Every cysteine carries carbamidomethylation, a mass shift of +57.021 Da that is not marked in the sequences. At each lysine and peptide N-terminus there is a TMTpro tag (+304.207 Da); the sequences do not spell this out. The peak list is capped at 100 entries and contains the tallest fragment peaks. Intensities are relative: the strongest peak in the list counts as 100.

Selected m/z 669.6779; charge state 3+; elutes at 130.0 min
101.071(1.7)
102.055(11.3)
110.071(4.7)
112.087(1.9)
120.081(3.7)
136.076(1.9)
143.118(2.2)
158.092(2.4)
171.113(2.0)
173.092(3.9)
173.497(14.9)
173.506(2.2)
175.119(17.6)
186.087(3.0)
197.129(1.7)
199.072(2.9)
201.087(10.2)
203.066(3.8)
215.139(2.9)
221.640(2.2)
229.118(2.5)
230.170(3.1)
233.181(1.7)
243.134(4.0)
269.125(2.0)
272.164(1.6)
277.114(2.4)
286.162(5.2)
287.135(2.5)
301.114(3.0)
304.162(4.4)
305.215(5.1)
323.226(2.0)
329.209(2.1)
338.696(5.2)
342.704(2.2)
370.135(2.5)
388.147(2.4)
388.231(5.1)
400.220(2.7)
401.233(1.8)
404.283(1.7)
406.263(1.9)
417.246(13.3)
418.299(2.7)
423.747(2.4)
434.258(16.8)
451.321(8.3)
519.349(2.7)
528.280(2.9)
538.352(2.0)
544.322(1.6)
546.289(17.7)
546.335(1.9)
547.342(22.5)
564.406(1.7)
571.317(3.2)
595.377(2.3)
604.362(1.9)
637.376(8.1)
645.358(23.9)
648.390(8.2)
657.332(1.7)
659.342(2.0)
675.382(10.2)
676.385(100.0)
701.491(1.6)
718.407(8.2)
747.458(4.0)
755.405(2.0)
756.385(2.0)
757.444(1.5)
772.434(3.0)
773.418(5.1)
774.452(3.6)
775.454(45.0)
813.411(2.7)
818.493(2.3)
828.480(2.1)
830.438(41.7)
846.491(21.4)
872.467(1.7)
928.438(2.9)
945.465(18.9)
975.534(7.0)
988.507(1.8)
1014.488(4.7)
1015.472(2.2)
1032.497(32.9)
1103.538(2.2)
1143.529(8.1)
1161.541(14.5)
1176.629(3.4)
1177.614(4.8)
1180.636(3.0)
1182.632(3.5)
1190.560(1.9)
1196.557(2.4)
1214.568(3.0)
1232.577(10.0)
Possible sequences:
* ELEVAESDGQVELER	99%
Mods: only the fixed ones | Bonds covered: 14 of 14 | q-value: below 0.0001
Marked peaks: 101.071 Q immonium, 102.055 E immonium, 112.087 R-NH3 immonium, 143.118 VA-CO internal, 158.092 y1-NH3, 171.113 VA internal, 173.092 AE-CO internal, 175.119 y1, 186.087 GQ internal, 201.087 AE internal, 203.066 SD internal, 215.139 LE-CO internal, 229.118 EV internal, 243.134 LE internal, 287.135 y2-NH3, 301.114 DGQ internal, 304.162 y2, 305.215 intact tag, 388.147 SDGQ internal, 400.220 y3-NH3, 406.263 a1, 417.246 y3, 434.258 b1, 519.349 a2, 528.280 y4-H2O, 546.289 y4, 547.342 b2, 645.358 y5, 648.390 a3, 676.385 b3, 747.458 a4, 755.405 y6-H2O, 756.385 y6-NH3, 757.444 b4-H2O, 773.418 y6, 775.454 b4, 813.411 y7-NH3, 818.493 a5, 828.480 b5-H2O, 830.438 y7, 846.491 b5, 928.438 y8-NH3, 945.465 y8, 975.534 b6, 1014.488 y9-H2O, 1015.472 y9-NH3, 1032.497 y9, 1143.529 y10-H2O, 1161.541 y10, 1214.568 y11-H2O, 1232.577 y11

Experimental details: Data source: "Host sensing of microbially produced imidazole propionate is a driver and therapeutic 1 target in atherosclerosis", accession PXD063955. Biological source: Mus musculus. Peptides were generated by digestion with trypsin. Acquisition details: instrument Orbitrap Fusion, fragmentation HCD.